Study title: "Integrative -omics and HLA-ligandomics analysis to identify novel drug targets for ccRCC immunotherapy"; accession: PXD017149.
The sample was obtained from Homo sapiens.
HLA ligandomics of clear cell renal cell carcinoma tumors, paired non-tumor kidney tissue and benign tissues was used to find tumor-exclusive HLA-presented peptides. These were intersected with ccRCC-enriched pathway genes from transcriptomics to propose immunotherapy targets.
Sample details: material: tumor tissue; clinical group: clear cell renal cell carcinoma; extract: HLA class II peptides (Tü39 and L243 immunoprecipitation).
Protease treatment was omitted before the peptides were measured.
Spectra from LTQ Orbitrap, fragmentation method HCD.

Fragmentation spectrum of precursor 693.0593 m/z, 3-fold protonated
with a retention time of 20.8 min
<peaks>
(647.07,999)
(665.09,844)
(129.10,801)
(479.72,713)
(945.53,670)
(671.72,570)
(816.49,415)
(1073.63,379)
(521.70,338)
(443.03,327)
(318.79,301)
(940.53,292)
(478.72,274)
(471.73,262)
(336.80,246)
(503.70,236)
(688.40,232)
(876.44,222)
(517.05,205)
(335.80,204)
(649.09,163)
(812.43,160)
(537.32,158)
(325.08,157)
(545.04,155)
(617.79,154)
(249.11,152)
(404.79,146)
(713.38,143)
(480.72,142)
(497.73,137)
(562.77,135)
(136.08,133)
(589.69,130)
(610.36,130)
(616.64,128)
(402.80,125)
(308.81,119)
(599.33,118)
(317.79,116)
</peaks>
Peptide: M(ox)PVRNVYKKEKARVITE (high)
Modifications: oxidation on M1 | Formula: C91H157N27O26S | Protein match: Large ribosomal subunit protein eL13 (RPL13, P26373) | Measured neutral mass: 2076.156 Da
Fragment annotation:
immonium Y 136.08
y2 249.11
y9 2+ 537.32
precursor-CH4SO 3+ 671.72
y6 688.40
b6 713.38
y7 816.49
b7 876.44
b8-CH4SO 940.53
y8 945.53
y9 1073.63